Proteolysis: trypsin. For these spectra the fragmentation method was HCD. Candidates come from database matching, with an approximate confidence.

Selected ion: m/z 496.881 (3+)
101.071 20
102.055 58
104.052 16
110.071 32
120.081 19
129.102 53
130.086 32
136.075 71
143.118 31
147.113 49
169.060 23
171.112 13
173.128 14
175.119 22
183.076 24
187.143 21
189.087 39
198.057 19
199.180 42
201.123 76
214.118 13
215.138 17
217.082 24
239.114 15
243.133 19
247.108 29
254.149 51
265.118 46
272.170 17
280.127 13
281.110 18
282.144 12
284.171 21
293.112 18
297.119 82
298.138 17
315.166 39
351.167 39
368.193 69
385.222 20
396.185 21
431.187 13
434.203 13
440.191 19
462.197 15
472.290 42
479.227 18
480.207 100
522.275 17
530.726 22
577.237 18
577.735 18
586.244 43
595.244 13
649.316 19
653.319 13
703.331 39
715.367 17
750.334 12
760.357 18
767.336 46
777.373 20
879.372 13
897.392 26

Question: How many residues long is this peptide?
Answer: Peptide length = 12 residues.

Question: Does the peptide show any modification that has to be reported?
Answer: None to report.

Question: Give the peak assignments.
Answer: a1 (102.055) | Imm-M (104.052) | Imm-H (110.071) | y1-18 (129.102) | y1-17 (130.086) | Imm-Y (136.075) | y1 (147.113) | b2-18 (169.060) | b3-18 (282.144) | y2 (284.171) | y3-17 (368.193) | y3 (385.222) | y7-18^2 (440.191) | y4 (522.275) | y8^2 (530.726) | y9-18^2 (586.244) | y9^2 (595.244) | y5 (653.319) | y6-18 (750.334) | y7-18 (879.372) | y7 (897.392)

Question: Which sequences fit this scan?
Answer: EGIEYEDMHTHK (confidence 90%)

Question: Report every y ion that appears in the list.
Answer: y1, y2, y3, y4, y5, y7, y8 and y9.

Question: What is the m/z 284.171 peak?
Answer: m/z 284.171: y2, the last 2 residues (HK), charge 1+.